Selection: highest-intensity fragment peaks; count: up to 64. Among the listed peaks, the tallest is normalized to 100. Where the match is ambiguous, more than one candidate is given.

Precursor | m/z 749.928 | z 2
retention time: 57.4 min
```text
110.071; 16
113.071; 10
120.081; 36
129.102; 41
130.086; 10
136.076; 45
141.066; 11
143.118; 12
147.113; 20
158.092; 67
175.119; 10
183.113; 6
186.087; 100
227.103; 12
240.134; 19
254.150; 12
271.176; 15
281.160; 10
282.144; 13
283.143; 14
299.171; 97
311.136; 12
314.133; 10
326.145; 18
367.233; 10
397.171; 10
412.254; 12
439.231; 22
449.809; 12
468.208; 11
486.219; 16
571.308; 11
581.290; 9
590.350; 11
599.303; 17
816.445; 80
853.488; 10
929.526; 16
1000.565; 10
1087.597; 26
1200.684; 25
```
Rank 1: NAILSAIPESTALAK
P(correct): 0.99
Mods: none | Calculated mass: 1497.8403 Da | Explained intensity: 66% | Cleavages seen: 8 of 14 | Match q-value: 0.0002 | Protein match: Interferon-induced very large GTPase 1 (A0A3Q2GUH9) | Protein positions: 84-98 | Stretches of unproven order: N1-A2, P8-E9, S10-A14
Annotation: 129.102: y1-H2O | 130.086: y1-NH3 | 147.113: y1 | 158.092: a2 | 186.087: b2 | 227.103: PE internal | 271.176: a3 | 281.160: b3-H2O | 282.144: b3-NH3 | 299.171: b3 | 314.133: PES internal | 412.254: b4 | 486.219: PESTA internal | 590.350: y6 | 599.303: PESTAL internal | 816.445: y8 | 929.526: y9 | 1000.565: y10 | 1087.597: y11 | 1200.684: y12

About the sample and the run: Organism of origin: Equus caballus. Conditions of this sample: material: synovial fluid; extract: ProteoMiner depleted. Protein cleavage by trypsin. The measurements were made on Q Exactive.